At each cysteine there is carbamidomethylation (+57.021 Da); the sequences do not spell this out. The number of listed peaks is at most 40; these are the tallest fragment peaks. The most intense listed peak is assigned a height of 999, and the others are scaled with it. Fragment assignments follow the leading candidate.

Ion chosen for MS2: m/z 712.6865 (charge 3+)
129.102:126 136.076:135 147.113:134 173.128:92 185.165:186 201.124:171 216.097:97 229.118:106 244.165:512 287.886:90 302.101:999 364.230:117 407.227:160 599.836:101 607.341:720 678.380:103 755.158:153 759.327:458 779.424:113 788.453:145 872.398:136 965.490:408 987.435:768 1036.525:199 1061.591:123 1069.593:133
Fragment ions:
ion	m/z
y1	147.11
y2	244.17
y3	407.23
y5	607.34
y6	678.38
y7	779.42
y9	965.49
y10	1036.53
b7	759.33
b8	872.40
b9	987.44
y1-H2O	129.10
int(LS-CO)	173.13
int(LS)	201.12
int(LD)	229.12
imm. Y	136.08
Best match: ERTEGDALDLADATALSYPK, firm, 99%
Formula: C91H146N24O35 | Cleavages seen: 11 of 19 | Stretches of unproven order: E1-A7, D12-A13, L16-S17

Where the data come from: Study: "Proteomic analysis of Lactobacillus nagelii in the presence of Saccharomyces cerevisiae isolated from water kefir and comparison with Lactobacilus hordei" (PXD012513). Recorded for this sample: organism: Liquorilactobacillus hordei; strain: TMW 1.1822; material: whole culture cells; treatment: none (single culture); time: 10 hour; medium: water kefir medium. enzyme=trypsin. The instrument in this experiment was Q Exactive HF; ions were fragmented by HCD.